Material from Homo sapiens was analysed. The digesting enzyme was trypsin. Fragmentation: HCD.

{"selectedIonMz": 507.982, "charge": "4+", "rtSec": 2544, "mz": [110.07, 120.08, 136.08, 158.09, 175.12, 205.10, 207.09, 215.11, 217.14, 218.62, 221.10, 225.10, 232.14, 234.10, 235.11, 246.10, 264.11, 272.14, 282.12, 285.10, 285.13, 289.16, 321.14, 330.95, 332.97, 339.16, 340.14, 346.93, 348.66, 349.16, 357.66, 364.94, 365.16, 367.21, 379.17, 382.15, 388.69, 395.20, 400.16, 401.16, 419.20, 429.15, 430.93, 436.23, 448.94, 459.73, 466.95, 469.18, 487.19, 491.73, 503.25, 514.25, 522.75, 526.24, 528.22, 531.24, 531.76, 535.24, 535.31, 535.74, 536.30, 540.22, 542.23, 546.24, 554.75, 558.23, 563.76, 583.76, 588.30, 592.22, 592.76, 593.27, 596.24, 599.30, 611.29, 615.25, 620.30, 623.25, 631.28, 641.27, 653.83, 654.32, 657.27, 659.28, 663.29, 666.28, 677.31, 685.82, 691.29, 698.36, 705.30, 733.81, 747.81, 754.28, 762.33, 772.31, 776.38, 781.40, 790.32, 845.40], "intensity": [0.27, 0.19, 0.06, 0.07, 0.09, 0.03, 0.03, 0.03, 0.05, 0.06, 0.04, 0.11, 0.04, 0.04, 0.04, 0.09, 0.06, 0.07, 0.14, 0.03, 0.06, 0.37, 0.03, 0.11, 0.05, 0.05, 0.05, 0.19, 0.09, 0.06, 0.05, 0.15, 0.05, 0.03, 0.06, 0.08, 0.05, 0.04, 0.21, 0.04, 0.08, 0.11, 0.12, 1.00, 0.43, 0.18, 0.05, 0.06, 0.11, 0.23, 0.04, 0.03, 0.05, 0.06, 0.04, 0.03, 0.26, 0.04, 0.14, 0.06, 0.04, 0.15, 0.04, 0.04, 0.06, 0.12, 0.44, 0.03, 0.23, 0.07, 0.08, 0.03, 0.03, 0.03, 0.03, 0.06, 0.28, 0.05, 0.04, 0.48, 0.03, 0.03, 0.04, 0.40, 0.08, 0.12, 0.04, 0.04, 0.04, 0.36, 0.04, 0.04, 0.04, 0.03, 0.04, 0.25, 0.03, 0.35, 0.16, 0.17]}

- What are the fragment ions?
  175.12 (y(1)), 232.14 (y(2)), 289.16 (y(3)), 436.23 (y(4)), 218.62 (y(4)++), 698.36 (y(6)), 845.40 (y(7)), 491.73 (y(8)++), 563.76 (y(10)++), 620.30 (y(11)++), 685.82 (y(12)++), 400.16 (b(3)), 487.19 (b(4)), 558.23 (b(5)), 659.28 (b(6)), 790.32 (b(7)), 592.76 (b(11)++), 666.28 (b(12)++), 747.81 (b(13)++), 158.09 (y(1)-NH3), 215.11 (y(2)-NH3), 272.14 (y(3)-NH3), 419.20 (y(4)-NH3), 781.40 (y(7)-CH4SO), 459.73 (y(8)-CH4SO++), 526.24 (y(9)-H2O++), 531.76 (y(10)-CH4SO++), 554.75 (y(10)-H2O++), 588.30 (y(11)-CH4SO++), 611.29 (y(11)-H2O++), 653.83 (y(12)-CH4SO++), 677.31 (y(12)-NH3++), 382.15 (b(3)-H2O), 469.18 (b(4)-H2O), 540.22 (b(5)-H2O), 641.27 (b(6)-H2O), 321.14 (b(6)-H2O++), 772.31 (b(7)-H2O), 583.76 (b(11)-H2O++), 657.27 (b(12)-H2O++), 235.11 (a(2)), 631.28 (a(6)), 205.10 (int FG), 207.09 (int HS-H2O), 225.10 (int HS), 264.11 (int GSH-H2O), 282.12 (int GSH), 285.10 (int HM[+15.9949]), 285.13 (int FH), 395.20 (int LGSH), 429.15 (int GSHM[+15.9949]), 110.07 (imm(H)), 120.08 (imm(F)), 136.08 (imm(Y)), 654.32 (y(12)-CH4SO++ isotope)

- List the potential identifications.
  DFHSATMLGSHM[+15.9949]YVFGGR [secure]

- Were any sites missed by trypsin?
  No.